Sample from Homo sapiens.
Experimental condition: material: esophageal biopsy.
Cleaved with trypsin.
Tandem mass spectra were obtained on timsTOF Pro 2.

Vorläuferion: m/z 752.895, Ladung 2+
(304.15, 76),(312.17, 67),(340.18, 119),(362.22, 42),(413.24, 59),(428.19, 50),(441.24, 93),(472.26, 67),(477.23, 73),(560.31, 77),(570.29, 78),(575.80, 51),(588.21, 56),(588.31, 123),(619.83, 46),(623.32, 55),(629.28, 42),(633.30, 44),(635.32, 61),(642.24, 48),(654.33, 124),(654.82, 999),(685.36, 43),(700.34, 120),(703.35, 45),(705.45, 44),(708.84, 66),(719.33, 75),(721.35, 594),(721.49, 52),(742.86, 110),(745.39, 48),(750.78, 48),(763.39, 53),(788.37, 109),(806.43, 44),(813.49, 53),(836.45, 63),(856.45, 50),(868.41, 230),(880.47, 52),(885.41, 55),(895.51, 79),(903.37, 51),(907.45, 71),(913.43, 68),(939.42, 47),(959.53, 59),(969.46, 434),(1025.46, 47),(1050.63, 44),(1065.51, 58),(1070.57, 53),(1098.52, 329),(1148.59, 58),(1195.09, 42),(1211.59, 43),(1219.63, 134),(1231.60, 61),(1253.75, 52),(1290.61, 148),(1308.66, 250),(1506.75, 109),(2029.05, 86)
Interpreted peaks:
  721.35 y(6)
  907.45 y(8)
  1148.59 y(10)
  1219.63 y(11)
  685.36 b(6)
Shortlist:
1. WVAIQSVSAW(kyn)PEK [long shot, 30%]
Precursor neutral mass: 1503.775 Da